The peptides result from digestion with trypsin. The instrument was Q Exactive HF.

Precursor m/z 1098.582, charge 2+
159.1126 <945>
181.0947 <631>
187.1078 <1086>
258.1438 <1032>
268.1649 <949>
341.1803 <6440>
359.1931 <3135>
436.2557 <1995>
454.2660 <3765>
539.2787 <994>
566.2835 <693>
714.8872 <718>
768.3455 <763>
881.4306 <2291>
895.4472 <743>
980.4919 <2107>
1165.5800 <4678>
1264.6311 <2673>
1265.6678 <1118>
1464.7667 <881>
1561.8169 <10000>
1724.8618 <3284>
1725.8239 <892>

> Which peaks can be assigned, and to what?
539.2787,y5+
768.3455,y7+ +ND
881.4306,y8+ +L
980.4919,y9+ +V
1165.5800,y11+ +GQ
1264.6311,y12+ +V
1464.7667,y14+ +TV
1561.8169,y15+ +P
1724.8618,y16+ +Y
187.1078,b2+ +SV
258.1438,b3+ +A
359.1931,b4+ +T
341.1803,b4-H2O+
454.2660,b5-H2O+
159.1126,a2+

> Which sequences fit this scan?
SVATIYPTVVGQVLNDGATYK
How sure: 99%

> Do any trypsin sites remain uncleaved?
No site was missed.

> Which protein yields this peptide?
Major cell-surface adhesin PAc (pac, P11657), residues 1099 to 1119 (not unique: other genes encoding it, 13).

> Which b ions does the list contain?
b2, b3 and b4.

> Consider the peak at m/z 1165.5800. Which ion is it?
The m/z 1165.5800 peak is y11+, meaning the last 11 residues (GQVLNDGATYK), charge 1+.